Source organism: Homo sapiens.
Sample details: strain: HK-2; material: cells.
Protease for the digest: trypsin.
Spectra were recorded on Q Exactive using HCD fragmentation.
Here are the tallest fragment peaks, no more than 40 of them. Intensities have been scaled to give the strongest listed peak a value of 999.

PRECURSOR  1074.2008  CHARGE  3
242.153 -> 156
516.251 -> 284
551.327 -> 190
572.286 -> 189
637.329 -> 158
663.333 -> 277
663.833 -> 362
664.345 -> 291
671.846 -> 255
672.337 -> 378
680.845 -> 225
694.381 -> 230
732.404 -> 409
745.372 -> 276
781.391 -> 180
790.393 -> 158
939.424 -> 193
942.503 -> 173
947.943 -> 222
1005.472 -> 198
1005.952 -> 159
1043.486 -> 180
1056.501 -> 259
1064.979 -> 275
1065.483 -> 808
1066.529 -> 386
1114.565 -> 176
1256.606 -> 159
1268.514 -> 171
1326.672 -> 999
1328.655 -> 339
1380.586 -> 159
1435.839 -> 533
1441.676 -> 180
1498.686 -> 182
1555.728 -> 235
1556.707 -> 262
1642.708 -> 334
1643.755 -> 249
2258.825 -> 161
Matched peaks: {"1326.67": "y12+", "672.34": "b12-NH3++", "663.83": "y12++", "745.37": "b13-H2O++", "1056.50": "b9-NH3+", "671.85": "b12-H2O++", "1555.73": "y15+", "680.85": "b12++", "947.94": "b18++", "939.42": "b18-NH3++", "551.33": "y5+", "1498.69": "y14+", "781.39": "b14-NH3++", "1441.68": "y13+", "1114.57": "y10+", "942.50": "y8+", "1256.61": "b11-NH3+", "637.33": "b11++", "242.15": "b2+"}
Potential peptides:
1) QIIANHHMQSISFASGGDPDTAEYVAYVAK (90%)
Mods: none
Elemental formula: C142H214N38O46S
Precursor error: +15.8 ppm
Explained intensity: 45%
Cleavages seen: 10 of 29
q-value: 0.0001
Species: Homo sapiens